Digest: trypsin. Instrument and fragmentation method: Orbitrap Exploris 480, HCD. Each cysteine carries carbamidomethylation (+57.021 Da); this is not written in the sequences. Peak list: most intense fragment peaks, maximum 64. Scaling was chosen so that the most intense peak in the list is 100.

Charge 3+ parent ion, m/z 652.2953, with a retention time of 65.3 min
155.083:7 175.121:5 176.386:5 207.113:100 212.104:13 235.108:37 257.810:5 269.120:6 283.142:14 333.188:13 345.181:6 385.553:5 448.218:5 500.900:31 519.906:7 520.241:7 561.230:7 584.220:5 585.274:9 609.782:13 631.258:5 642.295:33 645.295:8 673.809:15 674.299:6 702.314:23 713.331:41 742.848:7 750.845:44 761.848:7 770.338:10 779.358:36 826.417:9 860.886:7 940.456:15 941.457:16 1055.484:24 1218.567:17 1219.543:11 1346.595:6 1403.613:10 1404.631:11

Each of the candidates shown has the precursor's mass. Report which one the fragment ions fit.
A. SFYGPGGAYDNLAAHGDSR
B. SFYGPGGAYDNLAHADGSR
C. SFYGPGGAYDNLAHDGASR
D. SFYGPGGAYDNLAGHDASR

D.

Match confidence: 0.99
Peak labels: 155.083 internal-GP; 175.121 y_1; 207.113 a_2; 212.104 internal-GPG; 235.108 b_2; 283.142 internal-PGGA; 333.188 y_3; 448.218 y_4; 519.906 y_16+++; 520.241 y_16+++ 13C; 561.230 internal-PGGAYD; 585.274 y_5; 609.782 y_11++; 642.295 y_6; 645.295 y_12++; 673.809 y_13++; 702.314 y_14++; 713.331 y_7; 750.845 y_15++; 770.338 y_16-H2O++; 779.358 y_16++; 826.417 y_8; 860.886 y_17++; 940.456 y_9; 941.457 y_9 13C; 1055.484 y_10; 1218.567 y_11; 1346.595 y_13; 1403.613 y_14